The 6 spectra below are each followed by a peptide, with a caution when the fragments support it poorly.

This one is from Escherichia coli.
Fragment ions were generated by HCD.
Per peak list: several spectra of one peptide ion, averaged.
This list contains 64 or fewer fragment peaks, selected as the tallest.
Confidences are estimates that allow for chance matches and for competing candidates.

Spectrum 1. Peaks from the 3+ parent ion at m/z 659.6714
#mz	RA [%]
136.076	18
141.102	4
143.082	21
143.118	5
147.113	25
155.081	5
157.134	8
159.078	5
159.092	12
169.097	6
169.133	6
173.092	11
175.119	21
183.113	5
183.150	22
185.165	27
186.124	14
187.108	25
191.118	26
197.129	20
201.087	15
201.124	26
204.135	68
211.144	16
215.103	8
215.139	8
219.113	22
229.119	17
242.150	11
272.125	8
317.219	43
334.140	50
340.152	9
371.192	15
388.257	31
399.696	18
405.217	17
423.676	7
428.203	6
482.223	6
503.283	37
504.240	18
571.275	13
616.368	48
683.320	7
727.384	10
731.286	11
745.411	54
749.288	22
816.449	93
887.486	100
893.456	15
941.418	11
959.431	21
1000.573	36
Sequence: FADVACAGPL(diox)LAAELDALGK
Confidence: 0.99
Not ruled out: -
PTMs: dioxidation on L10 | Formula: C87H141N21O29S | Theoretical neutral mass: 1975.9925 Da | Explained intensity: 70% | Residues the ladder does not order: F1-A2, V4-L10
What each peak is:
mz,ion
147.113,y1
204.135,y2
317.219,y3
388.257,y4
503.283,y5
616.368,y6
745.411,y7
816.449,y8
887.486,y9
1000.573,y10
219.113,b2
334.140,b3
186.124,y2-18
187.108,y2-17
959.431,b10-18
191.118,a2
143.082,internal AA
155.081,internal GP
173.092,internal AE-28
201.087,internal AE
201.124,internal LD-28
215.103,internal DV
229.119,internal LD
242.150,internal ALG
272.125,internal AAE
371.192,internal AGPL(diox)

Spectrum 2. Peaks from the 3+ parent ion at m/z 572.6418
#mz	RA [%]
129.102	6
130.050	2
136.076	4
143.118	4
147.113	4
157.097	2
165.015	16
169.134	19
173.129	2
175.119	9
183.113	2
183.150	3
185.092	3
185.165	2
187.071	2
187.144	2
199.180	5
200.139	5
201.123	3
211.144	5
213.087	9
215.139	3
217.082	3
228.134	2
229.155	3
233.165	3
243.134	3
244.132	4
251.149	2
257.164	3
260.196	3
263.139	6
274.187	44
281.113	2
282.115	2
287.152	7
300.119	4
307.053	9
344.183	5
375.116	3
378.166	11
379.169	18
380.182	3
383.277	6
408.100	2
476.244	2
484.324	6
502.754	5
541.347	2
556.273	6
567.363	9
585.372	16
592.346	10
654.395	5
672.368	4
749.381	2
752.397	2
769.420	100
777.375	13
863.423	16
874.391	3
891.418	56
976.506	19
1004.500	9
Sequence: RLLTTC(diox)NIPVPSDVR
Confidence: 0.99
Not ruled out: -
PTMs: dioxidation on C6 | Formula: C72H126N22O24S | Theoretical neutral mass: 1714.9036 Da | Explained intensity: 39% | Residues the ladder does not order: R1-L3, C6-I8, S12-D13
What each peak is:
mz,ion
175.119,y1
274.187,y2
476.244,y4
287.152,y5(2+)
672.368,y6
769.420,y7
383.277,b3
484.324,b4
585.372,b5
556.273,y5-17
752.397,y7-17
567.363,b5-18
300.119,internal PSD

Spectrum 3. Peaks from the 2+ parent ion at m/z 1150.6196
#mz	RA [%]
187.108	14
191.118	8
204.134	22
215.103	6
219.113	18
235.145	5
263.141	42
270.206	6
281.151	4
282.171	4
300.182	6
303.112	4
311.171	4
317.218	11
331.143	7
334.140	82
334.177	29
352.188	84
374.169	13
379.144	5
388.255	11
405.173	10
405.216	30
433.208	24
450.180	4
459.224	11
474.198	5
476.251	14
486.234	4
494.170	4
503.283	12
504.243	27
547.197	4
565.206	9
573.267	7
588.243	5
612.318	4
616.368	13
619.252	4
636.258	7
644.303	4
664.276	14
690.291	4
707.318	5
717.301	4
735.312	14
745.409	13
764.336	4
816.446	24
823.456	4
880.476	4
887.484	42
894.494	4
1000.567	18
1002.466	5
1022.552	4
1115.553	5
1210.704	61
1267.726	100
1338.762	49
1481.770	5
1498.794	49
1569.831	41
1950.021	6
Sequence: IGKFADVAC(cam)AGPLLAAELDALGK
Confidence: 0.99
Not ruled out: -
PTMs: carbamidomethylation on C9 | Formula: C103H170N26O31S | Theoretical neutral mass: 2299.2246 Da | Explained intensity: 59% | Residues the ladder does not order: I1-V7, P12-L13, G22-K23
What each peak is:
mz,ion
204.134,y2
317.218,y3
388.255,y4
503.283,y5
616.368,y6
745.409,y7
816.446,y8
887.484,y9
1000.567,y10
1210.704,y12
1267.726,y13
1338.762,y14
1498.794,y15
1569.831,y16
187.108,y2-17
1481.770,y15-17
191.118,internal FA-28
215.103,internal DV
219.113,internal FA
303.112,internal AC(cam)A
331.143,internal VAC(cam)
334.140,internal FAD
433.208,internal FADV

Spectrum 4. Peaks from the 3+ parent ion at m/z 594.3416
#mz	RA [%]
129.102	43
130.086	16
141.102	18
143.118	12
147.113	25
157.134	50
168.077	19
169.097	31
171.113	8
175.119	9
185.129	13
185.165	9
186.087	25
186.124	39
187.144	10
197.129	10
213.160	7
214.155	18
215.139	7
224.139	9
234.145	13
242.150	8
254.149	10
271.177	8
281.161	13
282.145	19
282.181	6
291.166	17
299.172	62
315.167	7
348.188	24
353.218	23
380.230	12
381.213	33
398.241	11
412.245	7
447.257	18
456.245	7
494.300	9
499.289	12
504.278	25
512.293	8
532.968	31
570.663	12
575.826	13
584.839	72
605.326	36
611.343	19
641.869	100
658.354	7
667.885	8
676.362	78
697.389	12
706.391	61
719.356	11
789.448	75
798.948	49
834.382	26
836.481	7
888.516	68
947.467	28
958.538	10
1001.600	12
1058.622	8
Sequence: ALK(cam)EPARPMVAIVGGSK
Confidence: 0.80
Not ruled out: (cam)-ALKEPARPMVAIVGGSK (confidence 0.10); ALKE(cam)PARPMVAIVGGSK (confidence 0.05)
These differ only in where the modification sits.
What each peak is, taking the likeliest candidate:
mz,ion
147.113,y1
234.145,y2
291.166,y3
348.188,y4
447.257,y5
958.538,y10
641.869,y13(2+)
706.391,y14(2+)
798.948,y15(2+)
532.968,y15(3+)
570.663,y16(3+)
185.129,b2
499.289,b4
412.245,b7(2+)
575.826,b10(2+)
611.343,b11(2+)
667.885,b12(2+)
129.102,y1-18
130.086,y1-17
697.389,y14-18(2+)
353.218,b3-17
157.134,a2
456.245,internal ARPM
512.293,internal PMVAI

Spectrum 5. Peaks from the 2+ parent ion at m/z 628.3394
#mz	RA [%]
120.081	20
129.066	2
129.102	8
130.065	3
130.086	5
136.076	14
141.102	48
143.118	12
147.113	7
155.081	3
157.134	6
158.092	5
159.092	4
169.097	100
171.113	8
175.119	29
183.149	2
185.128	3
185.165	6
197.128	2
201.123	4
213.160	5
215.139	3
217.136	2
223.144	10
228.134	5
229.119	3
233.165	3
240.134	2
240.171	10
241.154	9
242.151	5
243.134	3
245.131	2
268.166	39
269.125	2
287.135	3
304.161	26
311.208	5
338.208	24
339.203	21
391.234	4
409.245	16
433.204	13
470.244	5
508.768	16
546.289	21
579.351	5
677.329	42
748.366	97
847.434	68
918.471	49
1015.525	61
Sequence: (fo)-VLPAVAMLEER
Confidence: 0.99
Not ruled out: -
PTMs: formylation on the N-terminus | Formula: C55H94N14O17S | Theoretical neutral mass: 1254.6642 Da | Explained intensity: 84% | Residues the ladder does not order: V1-L2
What each peak is:
mz,ion
175.119,y1
304.161,y2
433.204,y3
546.289,y4
677.329,y5
748.366,y6
847.434,y7
918.471,y8
1015.525,y9
241.154,b2
338.208,b3
409.245,b4
579.351,b6
158.092,y1-17
287.135,y2-17
223.144,b2-18
391.234,b4-18
213.160,a2
141.102,internal PA-28
143.118,internal AV-28
169.097,internal PA
171.113,internal AV
215.139,internal LE-28
217.136,internal ML-28
242.151,internal AVA
243.134,internal LE
245.131,internal ML
268.166,internal PAV
339.203,internal PAVA
470.244,internal PAVAM

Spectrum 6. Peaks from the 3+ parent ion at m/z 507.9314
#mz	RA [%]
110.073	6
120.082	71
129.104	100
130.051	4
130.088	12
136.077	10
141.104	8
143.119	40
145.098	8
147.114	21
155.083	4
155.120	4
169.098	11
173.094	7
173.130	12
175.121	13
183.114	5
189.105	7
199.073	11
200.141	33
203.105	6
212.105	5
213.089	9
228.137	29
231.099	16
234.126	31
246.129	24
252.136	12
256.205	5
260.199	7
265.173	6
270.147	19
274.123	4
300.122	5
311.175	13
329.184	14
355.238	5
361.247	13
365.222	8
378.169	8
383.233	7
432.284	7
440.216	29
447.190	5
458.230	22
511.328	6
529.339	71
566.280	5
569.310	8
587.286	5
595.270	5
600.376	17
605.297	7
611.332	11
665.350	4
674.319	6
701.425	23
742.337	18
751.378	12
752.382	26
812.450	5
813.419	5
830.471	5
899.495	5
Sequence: (cam)-VATEFSETAPATLK
Confidence: 0.99
Not ruled out: -
PTMs: carbamidomethylation on the N-terminus | Formula: C67H108N16O24 | Theoretical neutral mass: 1520.7722 Da | Explained intensity: 68% | Residues the ladder does not order: V1-A2
What each peak is:
mz,ion
147.114,y1
260.199,y2
361.247,y3
432.284,y4
529.339,y5
265.173,y5(2+)
600.376,y6
701.425,y7
830.471,y8
228.137,b2
329.184,b3
458.230,b4
605.297,b5
130.088,y1-17
511.328,y5-18
812.450,y8-18
899.495,y9-18
311.175,b3-18
440.216,b4-18
587.286,b5-18
674.319,b6-18
129.104,a1
200.141,a2
141.104,internal AP-28
145.098,internal AT-28
155.083,internal AT-18
169.098,internal AP
173.094,internal AT
203.105,internal TE-28
213.089,internal TE-18
231.099,internal TE
252.136,internal TAP-18
270.147,internal TAP
378.169,internal TEF
383.233,internal PATL
120.082,Imm-F